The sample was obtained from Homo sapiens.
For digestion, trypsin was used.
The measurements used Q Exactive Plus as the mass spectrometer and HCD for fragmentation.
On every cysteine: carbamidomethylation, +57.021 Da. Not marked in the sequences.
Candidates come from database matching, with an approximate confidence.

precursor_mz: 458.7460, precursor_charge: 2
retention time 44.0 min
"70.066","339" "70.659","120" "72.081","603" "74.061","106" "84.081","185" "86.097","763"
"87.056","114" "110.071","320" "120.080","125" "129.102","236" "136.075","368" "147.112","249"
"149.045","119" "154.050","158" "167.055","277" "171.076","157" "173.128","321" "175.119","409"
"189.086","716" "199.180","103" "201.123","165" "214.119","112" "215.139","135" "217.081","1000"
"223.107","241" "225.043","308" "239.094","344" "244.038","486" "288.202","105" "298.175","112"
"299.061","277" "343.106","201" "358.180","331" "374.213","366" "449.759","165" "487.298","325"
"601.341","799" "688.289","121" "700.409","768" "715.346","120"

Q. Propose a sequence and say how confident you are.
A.
1. SEVNLAQR (0.99)

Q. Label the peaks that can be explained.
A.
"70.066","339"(none) "70.659","120"(none) "72.081","603"(imm(V)) "74.061","106"(none) "84.081","185"(none) "86.097","763"(imm(L/I))
"87.056","114"(imm(N)) "110.071","320"(none) "120.080","125"(none) "129.102","236"(none) "136.075","368"(none) "147.112","249"(none)
"149.045","119"(none) "154.050","158"(none) "167.055","277"(none) "171.076","157"(none) "173.128","321"(none) "175.119","409"(y1+)
"189.086","716"(a2+) "199.180","103"(none) "201.123","165"(none) "214.119","112"(internal VN) "215.139","135"(none) "217.081","1000"(b2+)
"223.107","241"(none) "225.043","308"(none) "239.094","344"(none) "244.038","486"(none) "288.202","105"(none) "298.175","112"(none)
"299.061","277"(none) "343.106","201"(none) "358.180","331"(none) "374.213","366"(y3+) "449.759","165"(none) "487.298","325"(y4+)
"601.341","799"(y5+) "688.289","121"(none) "700.409","768"(y6+) "715.346","120"(none)

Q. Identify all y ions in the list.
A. y1, y3, y4, y5 and y6.

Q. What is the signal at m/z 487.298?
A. At m/z 487.298 the ion is y4+, which denotes the last 4 residues (LAQR), charge 1+.